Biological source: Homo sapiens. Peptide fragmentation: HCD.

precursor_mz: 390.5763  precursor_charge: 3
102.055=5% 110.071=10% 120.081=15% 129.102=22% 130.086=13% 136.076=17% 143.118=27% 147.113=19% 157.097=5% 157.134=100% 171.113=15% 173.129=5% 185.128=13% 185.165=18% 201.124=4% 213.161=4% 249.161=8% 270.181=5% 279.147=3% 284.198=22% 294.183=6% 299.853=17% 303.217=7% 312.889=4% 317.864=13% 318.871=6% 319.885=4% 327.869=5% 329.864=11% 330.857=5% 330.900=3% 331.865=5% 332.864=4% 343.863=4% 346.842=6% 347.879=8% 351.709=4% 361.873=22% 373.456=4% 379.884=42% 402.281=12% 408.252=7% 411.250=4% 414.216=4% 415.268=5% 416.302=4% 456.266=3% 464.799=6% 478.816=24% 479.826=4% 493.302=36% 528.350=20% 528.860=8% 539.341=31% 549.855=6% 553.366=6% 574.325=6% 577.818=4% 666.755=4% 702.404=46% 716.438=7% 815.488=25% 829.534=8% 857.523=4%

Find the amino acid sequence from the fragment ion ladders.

For the precursor at m/z 390.5763 in charge state 3+, the neutral mass is 1168.707 Da.

y ladder from the C-terminus, baseline water + proton = 19.018:
y1 147.113: +128.095 = K
y2 303.217: +156.104 = R
y3 402.281: +99.064 = V
y4 539.341: +137.060 = H
y5 702.404: +163.063 = Y
y6 815.488: +113.084 = L/I
End of the y ladder to MH+: 354.23 = residues left unassigned

Sequence with mass gaps: {354.23}LYHVRK. Each L may be isoleucine.

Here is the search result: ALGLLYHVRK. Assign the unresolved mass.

ALGL weighs 354.227, for the gap of 354.23.
The peptide's calculated mass is 1168.708 Da.

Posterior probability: 99%
Fragment assignments:
- a2, 157.13
- y5, 702.40
- y8^2, 493.30
- y4, 539.34
- int. LG-CO, 143.12
- y6, 815.49
- y1-H2O, 129.10
- int. LGL, 284.20
- y1, 147.11
- imm Y, 136.08
- int. LG, 171.11
- b2, 185.13
- y1-NH3, 130.09
- y3, 402.28
- imm H, 110.07
- y6^2, 408.25
- y2, 303.22
- y5^2, 351.71
- int. LYH, 414.22